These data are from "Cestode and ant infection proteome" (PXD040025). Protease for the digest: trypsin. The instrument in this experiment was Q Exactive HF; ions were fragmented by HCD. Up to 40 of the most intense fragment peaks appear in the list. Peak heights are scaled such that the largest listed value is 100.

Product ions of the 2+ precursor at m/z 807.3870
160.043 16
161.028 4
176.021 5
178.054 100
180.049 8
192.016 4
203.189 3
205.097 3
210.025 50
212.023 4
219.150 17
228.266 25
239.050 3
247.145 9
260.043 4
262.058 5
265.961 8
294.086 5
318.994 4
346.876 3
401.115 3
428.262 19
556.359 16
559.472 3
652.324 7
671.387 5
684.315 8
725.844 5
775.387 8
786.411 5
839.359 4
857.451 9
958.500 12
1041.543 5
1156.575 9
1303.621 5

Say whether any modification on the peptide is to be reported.
Yes. The peptide carries the following: oxidation on M5.

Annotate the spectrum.
428.262 y4; 556.359 y5; 671.387 y6; 786.411 y7; 857.451 y8; 958.500 y9; 684.315 y12++; 247.145 b2; 652.324 y12-CH4SO++; 219.150 a2; 775.387 precursor-CH4SO++

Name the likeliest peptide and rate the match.
VFFDM[Oxidation]TADDKPVGR, confident, 99%

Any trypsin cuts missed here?
No, none.

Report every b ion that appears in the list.
b2.

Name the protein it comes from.
Peptidyl-prolyl cis-trans isomerase (LOC112465449, A0A6J1R757, Temnothorax curvispinosus), residues 51 to 64; number of other genes with the same peptide: 1.